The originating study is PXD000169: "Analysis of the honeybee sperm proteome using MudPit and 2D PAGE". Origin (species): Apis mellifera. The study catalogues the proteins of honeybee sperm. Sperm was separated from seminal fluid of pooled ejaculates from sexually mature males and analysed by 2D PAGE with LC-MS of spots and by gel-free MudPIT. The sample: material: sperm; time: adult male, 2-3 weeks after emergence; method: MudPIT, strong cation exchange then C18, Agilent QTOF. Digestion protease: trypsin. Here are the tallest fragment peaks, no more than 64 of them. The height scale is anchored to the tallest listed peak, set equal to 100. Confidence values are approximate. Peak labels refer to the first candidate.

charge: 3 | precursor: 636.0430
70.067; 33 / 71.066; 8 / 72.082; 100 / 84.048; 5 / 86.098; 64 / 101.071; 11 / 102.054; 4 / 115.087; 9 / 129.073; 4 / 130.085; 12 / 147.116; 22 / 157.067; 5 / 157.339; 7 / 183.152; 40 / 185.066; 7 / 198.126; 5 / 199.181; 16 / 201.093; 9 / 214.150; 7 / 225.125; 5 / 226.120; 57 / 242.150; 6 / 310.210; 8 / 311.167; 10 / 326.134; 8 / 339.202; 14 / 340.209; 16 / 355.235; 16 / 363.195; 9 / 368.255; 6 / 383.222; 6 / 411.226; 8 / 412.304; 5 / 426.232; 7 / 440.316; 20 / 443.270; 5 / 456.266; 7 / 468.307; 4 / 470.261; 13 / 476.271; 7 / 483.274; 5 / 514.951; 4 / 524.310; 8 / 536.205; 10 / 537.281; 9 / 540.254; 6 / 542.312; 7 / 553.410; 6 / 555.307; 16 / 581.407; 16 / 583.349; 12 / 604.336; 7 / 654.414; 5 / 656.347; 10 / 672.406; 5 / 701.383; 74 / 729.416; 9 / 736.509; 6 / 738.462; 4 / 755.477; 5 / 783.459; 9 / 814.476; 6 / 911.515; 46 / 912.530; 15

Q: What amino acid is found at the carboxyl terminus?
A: Lysine (K)

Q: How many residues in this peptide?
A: Peptide length = 17 residues.

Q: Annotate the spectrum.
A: y1 +K = 147.116 | y3 +SE = 363.195 | y4 +I = 476.271 | y5 +Q = 604.336 | y6 +P = 701.383 | y7 +L = 814.476 | y8 +P = 911.515 | y8(2+) = 456.266 | b3 +LIQ = 355.235 | b4 +L = 468.307 | b5 +L = 581.407 | b7 +DS = 783.459 | y1-17 = 130.085 | a2 = 199.181 | a5 = 553.410 | a7 = 755.477 | internal PQ-28 = 198.126 | internal PQ = 226.120 | internal IQ = 242.150 | internal LVP = 310.210 | internal LPQ = 339.202 | internal PQIS = 426.232 | internal QLLD = 470.261 | Imm-P = 70.067 | Imm-V = 72.082 | Imm-L/I = 86.098 | Imm-Q = 101.071 | Imm-E = 102.054 | y8 iso1 = 912.530

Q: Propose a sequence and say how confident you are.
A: LIQLLDSLVPLPQISEK (prob. 99%)

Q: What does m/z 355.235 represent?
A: That's b3 at m/z 355.235, in other words the first 3 residues (LIQ), charge 1+.

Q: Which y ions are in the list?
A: y1, y3, y4, y5, y6, y7 and y8.